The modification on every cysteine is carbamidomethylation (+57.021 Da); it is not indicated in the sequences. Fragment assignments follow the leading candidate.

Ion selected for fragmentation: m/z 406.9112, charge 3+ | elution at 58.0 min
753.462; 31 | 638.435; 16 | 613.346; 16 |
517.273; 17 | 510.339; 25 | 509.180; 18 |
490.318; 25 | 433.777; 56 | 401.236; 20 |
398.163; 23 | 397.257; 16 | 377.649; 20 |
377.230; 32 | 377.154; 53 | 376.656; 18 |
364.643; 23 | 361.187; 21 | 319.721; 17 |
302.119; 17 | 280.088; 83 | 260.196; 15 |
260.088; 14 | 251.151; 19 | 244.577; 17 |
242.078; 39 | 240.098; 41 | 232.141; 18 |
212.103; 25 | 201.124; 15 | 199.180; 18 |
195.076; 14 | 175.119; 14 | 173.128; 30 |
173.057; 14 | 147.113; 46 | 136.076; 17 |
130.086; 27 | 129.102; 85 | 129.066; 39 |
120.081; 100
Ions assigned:
- 147.113: y1 +K
- 260.196: y2 +L
- 397.257: y3 +H
- 510.339: y4 +L
- 638.435: y5 +K
- 319.721: y5++
- 753.462: y6 +D
- 377.230: y6++
- 433.777: y7++ +L
- 490.318: y8++ +L
- 240.098: b2 +[Gln->pyro-Glu]-QQ
- 129.102: y1-H2O
- 130.086: y1-NH3
- 212.103: a2
- 401.236: precursor-NH3+++
First choice: [Gln->pyro-Glu]-QQLLDKLHLK (prob. 0.99)
Modified residues: cyclisation to pyroglutamate on the N-terminus; Bonds covered: 8 of 9; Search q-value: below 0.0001; Residues the ladder does not order: Q1-Q2

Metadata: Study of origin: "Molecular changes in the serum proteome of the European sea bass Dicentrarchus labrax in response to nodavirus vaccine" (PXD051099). Biological source: Dicentrarchus labrax. The sample: material: blood serum. The proteins were cleaved with trypsin. For these measurements the instrument was Orbitrap Exploris 480.